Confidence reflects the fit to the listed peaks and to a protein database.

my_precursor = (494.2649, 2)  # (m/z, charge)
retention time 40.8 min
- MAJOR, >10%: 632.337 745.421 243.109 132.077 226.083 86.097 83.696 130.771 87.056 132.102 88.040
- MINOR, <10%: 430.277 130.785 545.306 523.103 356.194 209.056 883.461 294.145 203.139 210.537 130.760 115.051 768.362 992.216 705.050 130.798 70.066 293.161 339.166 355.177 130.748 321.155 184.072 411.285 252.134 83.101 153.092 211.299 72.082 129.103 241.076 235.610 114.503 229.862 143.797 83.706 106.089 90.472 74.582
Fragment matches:
imm(L/I)	86.097
a1	87.056
imm(D)	88.040
y1	132.102
y2	203.139
b2-NH3	226.083
b2	243.109
b3-NH3	339.166
b3	356.194
y4	430.277
y5	545.306
y6	632.337
y7	745.421
b7-NH3	768.362
Best hit: NQISDRAAL
Confidence: secure, 99%
Modifications: none
Chemical formula: C40H70N14O15
Precursor mass error: +0.7 ppm
Bonds covered: 6 of 8
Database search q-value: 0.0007
Source protein: Cytospin-A (SPECC1L, Q69YQ0)
Position in protein: 173-181
Stretches of unproven order: N1-Q2, R6-A7

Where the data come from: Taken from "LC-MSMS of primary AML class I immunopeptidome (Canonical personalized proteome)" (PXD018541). Sample source (organism): Homo sapiens. Experimental condition: material: leukemic blasts; clinical group: acute myeloid leukemia; extract: MHC class I peptides. Take into account that no protease digestion was applied to these peptides. The spectra were recorded on Q Exactive HF.